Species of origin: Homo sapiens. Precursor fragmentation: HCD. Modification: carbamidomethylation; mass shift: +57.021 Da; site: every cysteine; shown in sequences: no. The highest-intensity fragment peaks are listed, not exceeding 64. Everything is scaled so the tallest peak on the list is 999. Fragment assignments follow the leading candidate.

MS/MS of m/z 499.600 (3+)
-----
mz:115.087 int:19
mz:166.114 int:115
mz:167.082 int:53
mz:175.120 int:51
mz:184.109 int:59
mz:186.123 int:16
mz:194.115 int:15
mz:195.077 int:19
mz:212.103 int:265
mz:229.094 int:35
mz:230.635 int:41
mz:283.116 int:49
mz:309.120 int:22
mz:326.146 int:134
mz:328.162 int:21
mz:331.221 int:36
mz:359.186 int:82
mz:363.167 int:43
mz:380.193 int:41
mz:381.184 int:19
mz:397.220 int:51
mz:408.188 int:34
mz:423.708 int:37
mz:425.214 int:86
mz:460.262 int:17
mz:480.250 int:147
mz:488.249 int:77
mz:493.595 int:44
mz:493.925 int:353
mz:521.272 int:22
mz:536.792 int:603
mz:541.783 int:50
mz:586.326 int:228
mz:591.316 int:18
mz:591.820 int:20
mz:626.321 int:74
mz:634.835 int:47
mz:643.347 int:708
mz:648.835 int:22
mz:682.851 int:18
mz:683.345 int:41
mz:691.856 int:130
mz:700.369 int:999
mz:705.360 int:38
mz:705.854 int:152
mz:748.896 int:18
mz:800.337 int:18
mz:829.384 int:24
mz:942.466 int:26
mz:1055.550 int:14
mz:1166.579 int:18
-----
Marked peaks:
175.120 y1 +R
331.221 y2 +R
166.114 y2²⁺
460.262 y3 +E
230.635 y3²⁺
359.186 y5²⁺ +QE
423.708 y6²⁺ +E
480.250 y7²⁺ +I
536.792 y8²⁺ +I
586.326 y9²⁺ +V
643.347 y10²⁺ +N
700.369 y11²⁺ +N
212.103 b2 +PN
326.146 b3 +N
425.214 b4 +V
1166.579 b10
829.384 y6-NH3
942.466 y7-NH3
1055.550 y8-NH3
634.835 y10-NH3²⁺
691.856 y11-NH3²⁺
195.077 b2-NH3
309.120 b3-NH3
408.188 b4-NH3
521.272 b5-NH3
184.109 a2
397.220 a4
493.595 p-H2O³⁺
493.925 p-NH3³⁺
748.896 p²⁺
229.094 NN internal
328.162 NNV internal
Interpretation: PNNVIIEQEERR
Confidence in the match: confident
Modifications: none
Matched intensity: 85%
Backbone bonds with an ion: 10 of 11
From protein: Zinc finger CCHC domain-containing protein 17 (ZCCHC17, Q9NP64)
Protein's organism: Homo sapiens
Measured neutral mass: 1495.778 Da